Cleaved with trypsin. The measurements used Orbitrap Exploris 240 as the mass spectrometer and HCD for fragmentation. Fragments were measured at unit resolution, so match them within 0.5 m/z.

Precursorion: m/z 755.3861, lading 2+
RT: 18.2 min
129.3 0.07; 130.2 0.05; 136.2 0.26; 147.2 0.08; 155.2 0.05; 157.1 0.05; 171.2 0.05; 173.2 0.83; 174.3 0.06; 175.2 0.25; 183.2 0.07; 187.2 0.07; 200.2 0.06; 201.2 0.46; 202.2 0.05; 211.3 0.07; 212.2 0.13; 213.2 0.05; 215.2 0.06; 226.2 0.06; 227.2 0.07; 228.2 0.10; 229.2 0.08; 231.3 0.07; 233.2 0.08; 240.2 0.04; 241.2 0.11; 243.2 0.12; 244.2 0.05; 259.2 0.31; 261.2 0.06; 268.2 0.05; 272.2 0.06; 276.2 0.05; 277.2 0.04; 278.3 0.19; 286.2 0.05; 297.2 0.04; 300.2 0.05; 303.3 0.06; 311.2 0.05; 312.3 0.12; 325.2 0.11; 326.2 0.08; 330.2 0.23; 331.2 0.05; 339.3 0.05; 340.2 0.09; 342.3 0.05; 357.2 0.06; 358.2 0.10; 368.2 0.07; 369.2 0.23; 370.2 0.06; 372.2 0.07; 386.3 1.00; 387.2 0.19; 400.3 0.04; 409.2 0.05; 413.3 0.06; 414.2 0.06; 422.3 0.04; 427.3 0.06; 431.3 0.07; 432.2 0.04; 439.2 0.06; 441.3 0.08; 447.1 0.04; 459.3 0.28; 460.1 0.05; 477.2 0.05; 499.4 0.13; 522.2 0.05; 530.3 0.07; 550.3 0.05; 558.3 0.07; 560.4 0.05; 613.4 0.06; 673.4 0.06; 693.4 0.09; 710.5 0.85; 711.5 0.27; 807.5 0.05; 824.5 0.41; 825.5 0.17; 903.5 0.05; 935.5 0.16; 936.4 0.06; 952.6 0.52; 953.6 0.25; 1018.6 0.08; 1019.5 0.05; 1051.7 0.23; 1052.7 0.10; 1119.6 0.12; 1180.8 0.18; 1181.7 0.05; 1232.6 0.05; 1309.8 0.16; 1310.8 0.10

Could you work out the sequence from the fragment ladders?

A neutral mass of 1508.758 Da follows from the precursor at m/z 755.3861 with charge 2+.

y series read C-terminus first; origin at water plus a proton (19.018):
y1 175.2: +156.2 = R
y3 386.3: +211.1 = tentatively N + P, order unknown
y4 499.4: +113.1 = L/I
y5 613.4: +114.0 = N
y6 710.5: +97.1 = P
y7 824.5: +114.0 = N
y8 952.6: +128.1 = K/Q
y9 1051.7: +99.1 = V
y10 1180.8: +129.1 = E
y11 1309.8: +129.0 = E
Gap from the last y ion to MH+: 200.0 = tentatively A + E, or C + P, or L/I + S, or T + V, order unknown

b series | from N-terminus | start H+ (1.007):
b2 201.2: +200.2 = tentatively A + E, or C + P, or L/I + S, or T + V, order unknown
b3 330.2: +129.0 = E
b4 459.3: +129.1 = E
b5 558.3: +99.0 = V

What the steps support is [200.2]EEV(K/Q)NPNL[211.1]R; they leave the rest open. L = Leu or Ile.

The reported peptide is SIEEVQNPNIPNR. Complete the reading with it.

SI weighs 200.116, for the gap of 200.2.
PN weighs 211.096, for the gap of 211.1.
The peptide's calculated mass is 1508.758 Da.

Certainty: 0.99
Ions assigned: 175.2 is y1, 386.3 is y3, 499.4 is y4, 613.4 is y5, 710.5 is y6, 824.5 is y7, 952.6 is y8, 1051.7 is y9, 1180.8 is y10, 1309.8 is y11, 201.2 is b2, 330.2 is b3, 459.3 is b4, 558.3 is b5, 272.2 is y2-NH3, 368.2 is y3-H2O, 369.2 is y3-NH3, 693.4 is y6-NH3, 807.5 is y7-NH3, 935.5 is y8-NH3, 183.2 is b2-H2O, 312.3 is b3-H2O, 441.3 is b4-H2O, 173.2 is a2, 431.3 is a4, 530.3 is a5, 370.2 is y3-NH3 isotope, 387.2 is y3 isotope, 460.1 is b4 isotope, 711.5 is y6 isotope, 825.5 is y7 isotope, 936.4 is y8-NH3 isotope, 953.6 is y8 isotope, 1052.7 is y9 isotope, 1181.7 is y10 isotope, 1310.8 is y11 isotope